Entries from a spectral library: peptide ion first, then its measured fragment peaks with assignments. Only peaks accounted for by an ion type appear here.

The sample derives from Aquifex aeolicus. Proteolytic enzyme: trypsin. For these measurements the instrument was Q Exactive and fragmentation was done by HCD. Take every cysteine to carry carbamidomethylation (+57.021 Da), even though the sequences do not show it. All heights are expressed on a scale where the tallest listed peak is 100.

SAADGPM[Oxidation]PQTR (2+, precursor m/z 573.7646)
159.0755: 62 b2
175.1179: 97 y1
401.6961: 30 y7++
501.2773: 100 y4
738.3844: 44 y7-CH4SO
745.3666: 29 y6
802.3834: 71 y7
853.4084: 28 y8-CH4SO
924.4549: 24 y9-CH4SO
988.4494: 34 y9
Confidence: 0.99

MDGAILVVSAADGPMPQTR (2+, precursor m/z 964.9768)
175.1190: 15 y1
227.1760: 15 internal IL
242.1498: 10 internal GAI
244.0927: 16 internal DGA
258.1070: 11 internal AAD
304.0958: 14 b3
347.1367: 13 a4
357.1765: 34 internal DGAI
375.1343: 25 b4
460.2206: 11 a5
488.2176: 21 b5
501.2775: 26 y4
601.2999: 14 b6
700.3700: 11 b7
786.3905: 100 y7
901.4245: 23 y8
972.4559: 40 y9
1043.4980: 30 y10
1130.5286: 79 y11
1229.5974: 76 y12
1328.6615: 46 y13
1441.7362: 43 y14
Confidence: 0.90

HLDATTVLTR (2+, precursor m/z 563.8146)
158.0923: 2 y1-NH3
175.1192: 8 y1
183.1128: 5 internal TV-H2O
185.1646: 1 internal VL-CO
201.1235: 14 internal TV
213.1590: 1 internal VL
223.1553: 48 a2
229.1176: 3 internal LD
251.1502: 50 b2
259.1398: 2 y2-NH3
348.1661: 7 b3-H2O
366.1765: 7 b3
372.2262: 2 y3-NH3
389.2494: 2 y3
437.2126: 3 b4
488.3173: 2 y4
538.2646: 1 b5
554.8087: 6 precursor-H2O++
589.3682: 5 y5
639.3111: 1 b6
690.4152: 9 y6
738.3737: 2 b7
761.4515: 26 y7
833.4500: 2 b8-H2O
858.4674: 3 y8-H2O
876.4781: 100 y8
971.5494: 1 y9-H2O
989.5619: 48 y9
Confidence: 0.99